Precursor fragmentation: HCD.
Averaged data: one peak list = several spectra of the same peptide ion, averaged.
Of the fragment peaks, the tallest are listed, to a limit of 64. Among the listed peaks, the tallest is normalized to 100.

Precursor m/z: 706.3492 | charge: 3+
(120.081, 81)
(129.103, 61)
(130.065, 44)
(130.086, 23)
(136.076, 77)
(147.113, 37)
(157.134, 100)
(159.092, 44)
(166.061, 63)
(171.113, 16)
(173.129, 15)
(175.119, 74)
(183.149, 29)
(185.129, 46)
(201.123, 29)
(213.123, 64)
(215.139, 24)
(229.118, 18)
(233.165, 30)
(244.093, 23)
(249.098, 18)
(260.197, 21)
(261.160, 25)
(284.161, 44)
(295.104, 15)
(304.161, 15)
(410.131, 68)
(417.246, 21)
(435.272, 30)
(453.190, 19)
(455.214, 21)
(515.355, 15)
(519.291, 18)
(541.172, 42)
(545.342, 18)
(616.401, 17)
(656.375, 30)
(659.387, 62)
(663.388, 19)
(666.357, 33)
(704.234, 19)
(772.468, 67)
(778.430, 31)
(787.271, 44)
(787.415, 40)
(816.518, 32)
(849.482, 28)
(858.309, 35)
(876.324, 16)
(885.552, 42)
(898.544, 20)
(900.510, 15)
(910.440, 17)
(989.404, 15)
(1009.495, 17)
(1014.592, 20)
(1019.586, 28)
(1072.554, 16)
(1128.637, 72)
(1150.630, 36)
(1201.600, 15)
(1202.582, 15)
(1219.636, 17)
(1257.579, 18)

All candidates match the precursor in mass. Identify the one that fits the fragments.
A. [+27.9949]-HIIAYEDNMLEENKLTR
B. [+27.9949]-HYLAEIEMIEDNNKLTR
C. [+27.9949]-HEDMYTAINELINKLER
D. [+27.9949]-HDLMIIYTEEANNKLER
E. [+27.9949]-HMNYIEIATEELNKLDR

Choose C, [+27.9949]-HEDMYTAINELINKLER. The counts of b and y ions that match are 2 for A, 3 for B, 16 for C, 6 for D and 2 for E.

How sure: very high
Assignments:
* 136.076 = Y immonium
* 175.119 = y1
* 1128.637 = y9
* 410.131 = b3
* 772.468 = y6
* 166.061 = b1
* 659.387 = y5
* 787.271 = b6-H2O
* 541.172 = b4
* 885.552 = y7
* 858.309 = b7-H2O
* 417.246 = y3
* 1014.592 = y8
* 704.234 = b5
* 545.342 = y4
* 876.324 = b7
* 304.161 = y2
* 295.104 = b2
* 989.404 = b8